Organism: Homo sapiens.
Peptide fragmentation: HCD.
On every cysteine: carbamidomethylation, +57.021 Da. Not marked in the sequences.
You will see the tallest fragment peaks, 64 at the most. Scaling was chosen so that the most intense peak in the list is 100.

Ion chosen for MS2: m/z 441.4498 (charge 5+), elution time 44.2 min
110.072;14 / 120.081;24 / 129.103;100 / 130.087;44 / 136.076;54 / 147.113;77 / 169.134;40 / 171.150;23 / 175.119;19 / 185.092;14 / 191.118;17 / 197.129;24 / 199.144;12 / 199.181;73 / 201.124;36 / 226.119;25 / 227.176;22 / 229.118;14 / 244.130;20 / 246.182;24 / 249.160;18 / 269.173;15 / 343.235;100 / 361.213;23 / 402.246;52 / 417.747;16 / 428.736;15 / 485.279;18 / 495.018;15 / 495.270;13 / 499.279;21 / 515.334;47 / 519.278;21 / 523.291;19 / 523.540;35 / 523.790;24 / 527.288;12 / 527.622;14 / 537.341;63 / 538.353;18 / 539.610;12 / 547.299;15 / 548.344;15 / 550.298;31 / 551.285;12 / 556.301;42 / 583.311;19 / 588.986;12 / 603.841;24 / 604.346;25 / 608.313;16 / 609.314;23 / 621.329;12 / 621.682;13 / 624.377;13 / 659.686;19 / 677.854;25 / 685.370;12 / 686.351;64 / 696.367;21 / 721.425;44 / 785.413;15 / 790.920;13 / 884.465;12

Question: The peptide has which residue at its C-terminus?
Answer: K (lysine).

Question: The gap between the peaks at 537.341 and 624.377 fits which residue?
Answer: That is a gap of 87.036, so it matches serine (S) (residue mass 87.032).

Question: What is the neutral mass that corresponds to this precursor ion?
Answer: Mass (neutral) 2202.213 Da, computed as (m/z − 1.00728) × 5.

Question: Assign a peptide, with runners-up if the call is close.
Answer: LLDKLNHYLEDKPSPPPVK, probability 99%

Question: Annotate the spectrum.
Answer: y3 343.24, y1-18 129.10, y1 147.11, a2 199.18, y5 537.34, Y immonium 136.08, y7 721.43, y1-17 130.09, b14(3+) 556.30, int. PV-28 169.13, int. LD-28 201.12, b11(2+) 677.85, y11(2+) 13C 604.35, int. PV 197.13, y11(2+) 603.84, y2 246.18, y7(2+) 361.21, b2 227.18, b8(2+) 499.28, int. DK 244.13, y17(3+) 659.69, b7(2+) 417.75, y5(2+) 269.17, y10(2+) 547.30, int. LD 229.12, H immonium 110.07, b13(3+) 13C 527.62, int. PS 185.09, y6 624.38, y12(2+) 685.37, b13(3+) 527.29

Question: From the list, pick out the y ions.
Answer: y1, y2, y3, y5, y6, y7, y10, y11, y12 and y17.

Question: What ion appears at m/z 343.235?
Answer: The peak at m/z 343.235 is y3: the last 3 residues (PVK), charge 1+.